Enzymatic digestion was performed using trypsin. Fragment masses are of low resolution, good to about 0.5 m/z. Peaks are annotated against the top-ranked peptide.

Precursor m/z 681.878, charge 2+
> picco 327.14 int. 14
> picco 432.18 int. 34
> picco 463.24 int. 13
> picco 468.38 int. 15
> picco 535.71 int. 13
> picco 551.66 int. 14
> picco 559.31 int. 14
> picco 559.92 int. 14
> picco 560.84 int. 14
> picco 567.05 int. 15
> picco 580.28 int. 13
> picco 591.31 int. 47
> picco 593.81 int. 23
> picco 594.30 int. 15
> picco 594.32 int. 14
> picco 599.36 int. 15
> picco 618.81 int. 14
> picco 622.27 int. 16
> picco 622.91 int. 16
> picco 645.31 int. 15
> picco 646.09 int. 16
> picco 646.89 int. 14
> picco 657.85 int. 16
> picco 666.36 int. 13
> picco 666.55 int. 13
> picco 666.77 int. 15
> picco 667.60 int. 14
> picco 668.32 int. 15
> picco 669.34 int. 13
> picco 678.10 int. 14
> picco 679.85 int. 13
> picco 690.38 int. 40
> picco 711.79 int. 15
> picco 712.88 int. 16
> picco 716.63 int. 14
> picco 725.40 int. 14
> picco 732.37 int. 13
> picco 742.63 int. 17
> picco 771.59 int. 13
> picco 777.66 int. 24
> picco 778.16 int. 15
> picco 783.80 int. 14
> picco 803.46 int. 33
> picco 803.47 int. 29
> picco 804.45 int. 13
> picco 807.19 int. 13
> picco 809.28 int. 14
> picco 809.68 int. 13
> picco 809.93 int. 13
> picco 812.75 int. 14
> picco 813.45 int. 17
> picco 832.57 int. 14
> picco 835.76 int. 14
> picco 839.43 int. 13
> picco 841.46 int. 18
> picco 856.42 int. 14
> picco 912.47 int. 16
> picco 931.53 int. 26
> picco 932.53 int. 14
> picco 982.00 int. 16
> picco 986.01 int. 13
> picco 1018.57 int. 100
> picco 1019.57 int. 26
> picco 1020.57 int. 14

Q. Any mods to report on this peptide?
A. Nope.

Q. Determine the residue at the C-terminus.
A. Lysine, symbol K.

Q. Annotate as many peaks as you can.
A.
327.14: b4-H2O
432.18: b5
559.31: y10++
591.31: y5
690.38: y6
803.46: y7
856.42: b9-NH3
931.53: y8
932.53: y8 M+1
1018.57: y9
1019.57: y9 M+1

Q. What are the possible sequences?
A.
- ASSVSQIVTTLEK	high, 99%

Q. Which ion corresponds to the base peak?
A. The identity of the m/z 1018.57 peak is y9: the last 9 residues (SQIVTTLEK), charge 1+.

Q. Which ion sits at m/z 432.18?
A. mz=432.18; ion=b5; description=the first 5 residues (ASSVS), charge 1+

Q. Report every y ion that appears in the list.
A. y5, y6, y7, y8, y9 and y10.